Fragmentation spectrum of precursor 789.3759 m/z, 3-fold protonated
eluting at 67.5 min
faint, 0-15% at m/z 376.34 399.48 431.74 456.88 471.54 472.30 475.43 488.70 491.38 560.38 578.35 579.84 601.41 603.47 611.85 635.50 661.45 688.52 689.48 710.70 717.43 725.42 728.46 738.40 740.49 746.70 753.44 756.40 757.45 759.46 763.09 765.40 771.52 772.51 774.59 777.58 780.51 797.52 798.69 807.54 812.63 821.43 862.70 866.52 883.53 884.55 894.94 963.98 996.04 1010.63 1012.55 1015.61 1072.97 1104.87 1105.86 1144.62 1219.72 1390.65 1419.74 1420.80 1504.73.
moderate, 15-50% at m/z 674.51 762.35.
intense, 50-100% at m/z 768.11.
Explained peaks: 376.34 (y1+ +K[+229.1629]); 578.35 (y3+ +SD); 725.42 (y4+ +M[+15.9949]); 488.70 (y6++ +NH); 611.85 (y8++ +MD); 883.53 (y13++); 601.41 (b3+ +[+229.1629]-IEE); 797.52 (b5+ +PV); 1144.62 (b8+ +SME); 1390.65 (b10+ +MD); 1504.73 (b11+ +N); 821.43 (b12++ +H); 894.94 (b13++ +M[+15.9949]); 996.04 (b15++ +SD)
Putative peptide: [+229.1629]-IEEPVSMEMDNHM[+15.9949]SDK[+229.1629]
Confidence: near certain
Other contenders: n/a
Elemental formula: C92[13C]8H162N22[15N]2O35S3
Monoisotopic mass: 2365.1006 Da
Precursor error: +2.2 ppm
Intensity explained: 21%
Cleavages seen: 8 of 15

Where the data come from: Taxonomy: Homo sapiens. Recorded for this sample: run type: fraction series; strain: Jurkat; material: cells; health: T-cell acute lymphoblastic leukemia cell line; time: 4 hours; tmt channels: vehicle (DMSO) x3, ALV1 1 µM, ALV2 1 µM; fraction: 10. For digestion, trypsin was used. Fragment spectra were generated by CID and measured on Orbitrap Fusion Lumos. Low-resolution MS/MS; allow 0.5 m/z on fragment masses.